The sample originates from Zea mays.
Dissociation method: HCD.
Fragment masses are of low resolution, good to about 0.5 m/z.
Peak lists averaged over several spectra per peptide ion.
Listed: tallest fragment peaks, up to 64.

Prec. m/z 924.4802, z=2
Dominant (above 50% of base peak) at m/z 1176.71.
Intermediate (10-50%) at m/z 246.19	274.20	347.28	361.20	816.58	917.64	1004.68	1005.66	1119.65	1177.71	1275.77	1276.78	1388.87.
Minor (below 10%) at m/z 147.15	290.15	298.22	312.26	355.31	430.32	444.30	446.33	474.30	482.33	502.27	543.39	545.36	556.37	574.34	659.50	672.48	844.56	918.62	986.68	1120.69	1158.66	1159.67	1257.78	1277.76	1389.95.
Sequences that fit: {"VAEC[Carbamidomethyl]LVGDSTGTVLVTAR": 0.99}
PTMs: carbamidomethylation on C4
Molecular formula: C77H134N22O28S
Calculated mass: 1846.9459 Da
Matched intensity: 81%
Cleavages seen: 10 of 17
Marked peaks:
246.19  y2
347.28  y3
446.33  y4
545.36  a5
556.37  b5-NH3
672.48  b6
816.58  y8
844.56  b8
917.64  y9
918.62  y9 13C
986.68  y10-H2O
1004.68  y10
1005.66  y10 13C
1119.65  y11
1120.69  y11 13C
1158.66  y12-H2O
1176.71  y12
1177.71  y12 13C
1257.78  y13-H2O
1275.77  y13
1276.78  y13 13C
1388.87  y14
1389.95  y14 13C